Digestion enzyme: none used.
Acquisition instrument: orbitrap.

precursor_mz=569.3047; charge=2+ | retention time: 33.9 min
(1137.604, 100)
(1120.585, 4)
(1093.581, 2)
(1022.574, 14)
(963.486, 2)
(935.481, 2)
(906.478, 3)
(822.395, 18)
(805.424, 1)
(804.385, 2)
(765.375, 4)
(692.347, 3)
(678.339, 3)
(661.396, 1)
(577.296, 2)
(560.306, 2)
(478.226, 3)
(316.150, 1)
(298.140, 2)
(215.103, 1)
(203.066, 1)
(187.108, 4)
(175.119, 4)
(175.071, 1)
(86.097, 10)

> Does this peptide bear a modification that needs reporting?
No, none to report.

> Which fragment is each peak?
175.119 y1 +R, 1022.574 y8, 215.103 b2 +DV, 316.150 b3 +T, 963.486 b8, 692.347 y5-NH3, 805.424 y6-NH3, 906.478 y7-NH3, 298.140 b3-H2O, 187.108 a2, 1137.604 p, 86.097 immonium L/I

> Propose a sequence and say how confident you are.
DVTIRQSYR, very high, 99%
Likely co-fragmented peptide: DSIGSTVSSER/2 at m/z 569.27, with 203.066 b2, 478.226 y4, 577.296 y5, 678.339 y6, 765.375 y7, 822.395 y8, 935.481 y9